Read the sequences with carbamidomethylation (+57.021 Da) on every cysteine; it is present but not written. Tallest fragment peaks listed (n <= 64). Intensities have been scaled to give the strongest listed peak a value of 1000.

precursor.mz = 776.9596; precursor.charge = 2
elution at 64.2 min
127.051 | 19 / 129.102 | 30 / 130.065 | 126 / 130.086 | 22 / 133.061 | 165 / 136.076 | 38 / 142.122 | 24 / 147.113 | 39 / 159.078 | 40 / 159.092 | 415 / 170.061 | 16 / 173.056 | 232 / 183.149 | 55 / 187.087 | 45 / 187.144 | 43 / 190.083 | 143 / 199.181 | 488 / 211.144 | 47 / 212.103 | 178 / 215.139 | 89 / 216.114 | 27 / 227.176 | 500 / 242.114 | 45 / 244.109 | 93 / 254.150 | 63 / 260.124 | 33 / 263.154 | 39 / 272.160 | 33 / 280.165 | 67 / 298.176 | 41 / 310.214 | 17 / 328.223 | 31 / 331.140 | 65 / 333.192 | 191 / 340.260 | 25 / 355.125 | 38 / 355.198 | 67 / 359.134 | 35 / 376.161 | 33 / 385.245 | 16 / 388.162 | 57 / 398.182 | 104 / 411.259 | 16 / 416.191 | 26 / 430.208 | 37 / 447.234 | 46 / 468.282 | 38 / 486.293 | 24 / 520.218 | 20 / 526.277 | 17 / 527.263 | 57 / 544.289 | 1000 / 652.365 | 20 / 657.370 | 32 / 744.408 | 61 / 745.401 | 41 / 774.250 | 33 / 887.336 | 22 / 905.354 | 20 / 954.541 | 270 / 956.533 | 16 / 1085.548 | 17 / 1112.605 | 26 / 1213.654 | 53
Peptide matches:
- ILLTGTPLSIPNWK	0.99
Formula: C74H121N17O19
Error: +1.4 ppm
Share of listed intensity explained: 73%
Backbone bonds with an ion: 10 of 13
Protein match: (R)-2-hydroxyglutaryl-CoA dehydratase subunit beta (TPE_0431, S5ZK33)
Residues: 272-285
Observed mass: 1551.905 Da
Marked peaks:
y1-H2O+ 129.102
y1-NH3+ 130.086
y1+ 147.113
TG internal 159.078
immonium W 159.092
PL-CO internal 183.149
LT-CO internal 187.144
a2+ 199.181
PL internal 211.144
PN internal 212.103
LT internal 215.139
b2+ 227.176
TGT-H2O internal 242.114
LTG-H2O internal 254.150
TGT internal 260.124
LTG internal 272.160
PLS-H2O internal 280.165
PLS internal 298.176
LLT-H2O internal 310.214
LLT internal 328.223
y2+ 333.192
b3+ 340.260
LLTG internal 385.245
PNW internal 398.182
PLSI internal 411.259
y3-NH3+ 430.208
y3+ 447.234
y4-H2O+ 526.277
y4-NH3+ 527.263
y4+ 544.289
y5+ 657.370
y6+ 744.408
y8+ 954.541
y10+ 1112.605
y11+ 1213.654

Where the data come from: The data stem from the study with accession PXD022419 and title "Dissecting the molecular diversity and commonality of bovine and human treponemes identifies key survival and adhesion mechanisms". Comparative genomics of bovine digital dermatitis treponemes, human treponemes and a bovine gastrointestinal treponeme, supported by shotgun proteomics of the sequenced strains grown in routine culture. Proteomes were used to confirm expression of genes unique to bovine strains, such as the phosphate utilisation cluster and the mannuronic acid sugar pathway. Sample conditions: organism: Treponema pedis; material: cell pellet. The sample was digested using trypsin. The data come from Q Exactive.